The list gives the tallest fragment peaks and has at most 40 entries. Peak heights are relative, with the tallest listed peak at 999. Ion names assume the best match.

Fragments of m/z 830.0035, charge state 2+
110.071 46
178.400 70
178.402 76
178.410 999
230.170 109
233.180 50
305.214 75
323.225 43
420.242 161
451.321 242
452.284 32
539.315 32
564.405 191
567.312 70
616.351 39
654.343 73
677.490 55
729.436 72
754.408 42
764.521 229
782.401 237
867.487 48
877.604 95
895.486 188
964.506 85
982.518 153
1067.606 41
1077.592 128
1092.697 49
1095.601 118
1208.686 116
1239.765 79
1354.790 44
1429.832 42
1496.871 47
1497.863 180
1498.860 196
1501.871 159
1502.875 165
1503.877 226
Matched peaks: y1 (451.321) | y2 (564.405) | y3 (677.490) | y4 (764.521) | y5 (877.604) | y7 (1092.697) | y8 (1239.765) | b1 (420.242) | b2 (567.312) | b3 (654.343) | b4 (782.401) | b5 (895.486) | b6 (982.518) | b7 (1095.601) | b8 (1208.686) | b6-H2O (964.506) | b7-H2O (1077.592) | a2 (539.315) | a4 (754.408) | a5 (867.487) | a7 (1067.606) | cleaved tag (305.214)
Candidate peptides:
#1 [TMTpro]-DFSQISILK[TMTpro] - confident
Molecular formula: C64[13C]14H129N13[15N]4O21
Theoretical neutral mass: 1657.9900 Da
Precursor error: +1.5 ppm
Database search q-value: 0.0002
Protein match: Late secretory pathway protein AVL9 homolog (AVL9, Q8NBF6)
Position in protein: 146-154
Observed mass: 1657.992 Da
Order taken from the database: none

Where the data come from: Sample species: Homo sapiens. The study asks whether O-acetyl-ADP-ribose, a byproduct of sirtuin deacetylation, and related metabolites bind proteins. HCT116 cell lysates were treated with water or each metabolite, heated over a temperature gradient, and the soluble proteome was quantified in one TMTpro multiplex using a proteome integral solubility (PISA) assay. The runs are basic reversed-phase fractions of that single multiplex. The sample: strain: HCT116; material: cell lysate; extract: soluble fraction after 48-58 °C heat gradient; multiplexed treatments: water control, O-acetyl-ADP-ribose, ADP-ribose, nicotinamide, NAD, AMP (1 mM each). The digesting enzyme was trypsin. Tandem mass spectra were obtained on Orbitrap Fusion Lumos by means of HCD fragmentation.